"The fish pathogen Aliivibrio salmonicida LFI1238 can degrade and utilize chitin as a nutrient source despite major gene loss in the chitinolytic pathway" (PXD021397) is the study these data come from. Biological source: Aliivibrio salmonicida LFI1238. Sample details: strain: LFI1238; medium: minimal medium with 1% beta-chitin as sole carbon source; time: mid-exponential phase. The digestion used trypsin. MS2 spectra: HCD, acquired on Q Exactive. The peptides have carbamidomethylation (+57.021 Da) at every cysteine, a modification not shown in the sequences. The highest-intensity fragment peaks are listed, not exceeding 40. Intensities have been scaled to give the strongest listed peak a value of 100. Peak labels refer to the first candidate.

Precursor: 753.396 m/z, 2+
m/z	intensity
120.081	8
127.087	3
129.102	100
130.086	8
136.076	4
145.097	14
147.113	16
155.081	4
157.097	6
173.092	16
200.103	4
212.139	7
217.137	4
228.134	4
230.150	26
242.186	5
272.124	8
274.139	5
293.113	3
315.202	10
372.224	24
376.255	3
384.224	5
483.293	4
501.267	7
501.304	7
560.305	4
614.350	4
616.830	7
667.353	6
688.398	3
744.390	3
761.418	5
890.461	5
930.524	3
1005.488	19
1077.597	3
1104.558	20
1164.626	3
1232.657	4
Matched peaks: y1 +K (147.113), y3 +PA (315.202), y4 +G (372.224), y5 +E (501.267), y6 +L (614.350), y7 +F (761.418), y8 +E (890.461), y9 +D (1005.488), y10 +V (1104.558), y11 +K (1232.657), y11++ (616.830), y12++ +T (667.353), b2 +TA (173.092), b3 +T (274.139), b5 +KV (501.304), y1-H2O (129.102), y1-NH3 (130.086), b2-H2O (155.081), b4-H2O (384.224), b5-H2O (483.293), a2 (145.097), precursor-H2O++ (744.390), int. TK-H2O (212.139), int. TK (230.150), immonium F (120.081)
Proposed peptide: TATKVDEFLEGPAK
Confidence: secure
Formula: C67H108N16O23 | Theoretical neutral mass: 1504.7773 Da | Bonds covered: 11 of 13 | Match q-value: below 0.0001 | Protein: 6-phosphogluconate dehydrogenase, decarboxylating (gnd, B6ERV5) | Measured neutral mass: 1504.777 Da